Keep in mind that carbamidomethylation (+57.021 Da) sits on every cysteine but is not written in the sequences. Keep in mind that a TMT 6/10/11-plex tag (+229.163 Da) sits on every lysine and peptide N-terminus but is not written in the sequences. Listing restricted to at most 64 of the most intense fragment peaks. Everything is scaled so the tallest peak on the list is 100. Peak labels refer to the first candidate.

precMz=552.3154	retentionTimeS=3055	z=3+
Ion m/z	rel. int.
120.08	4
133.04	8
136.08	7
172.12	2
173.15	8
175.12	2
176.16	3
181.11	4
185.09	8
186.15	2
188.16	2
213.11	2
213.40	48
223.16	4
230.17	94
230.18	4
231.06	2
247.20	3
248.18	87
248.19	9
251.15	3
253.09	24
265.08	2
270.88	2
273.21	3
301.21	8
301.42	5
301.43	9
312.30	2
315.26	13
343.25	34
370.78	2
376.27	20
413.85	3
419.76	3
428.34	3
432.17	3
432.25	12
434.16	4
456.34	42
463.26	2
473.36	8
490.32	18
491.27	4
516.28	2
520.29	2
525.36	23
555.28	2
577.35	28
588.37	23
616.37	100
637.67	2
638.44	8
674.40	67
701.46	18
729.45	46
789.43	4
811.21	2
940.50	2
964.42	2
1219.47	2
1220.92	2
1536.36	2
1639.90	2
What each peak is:
mz,ion
133.04,C(cam) immonium
185.09,PS internal
223.16,LH-CO internal
230.17,whole tag
251.15,LH internal
253.09,HD internal
315.26,a1
343.25,b1
376.27,y1
428.34,a2
456.34,b2
490.32,y2
491.27,b6++
520.29,y7++
577.35,y3
588.37,a3
616.37,b3
674.40,y4
701.46,a4
729.45,b4
789.43,y5
Candidate: LLCLHDPSNK
P(correct): 99%
Elemental formula: C67[13C]8H125N17[15N]2O20S
Calculated monoisotopic mass: 1653.9278 Da
Precursor mass error: -2.1 ppm
Explained intensity: 64%
Cleavages seen: 9 of 9
Neutral mass: 1653.924 Da

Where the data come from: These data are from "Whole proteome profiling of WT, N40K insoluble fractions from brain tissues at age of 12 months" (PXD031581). The sample was sourced from Mus musculus. Experimental condition: run type: fraction series; material: hippocampus; time: 12 months of age; extract: RIPA-insoluble fraction (8 M urea, 2% SDS); tmt mix: wild type and N40K transgenic; fraction: 28. Proteolysis was carried out with trypsin. How were the spectra acquired? On Q Exactive HF, using HCD.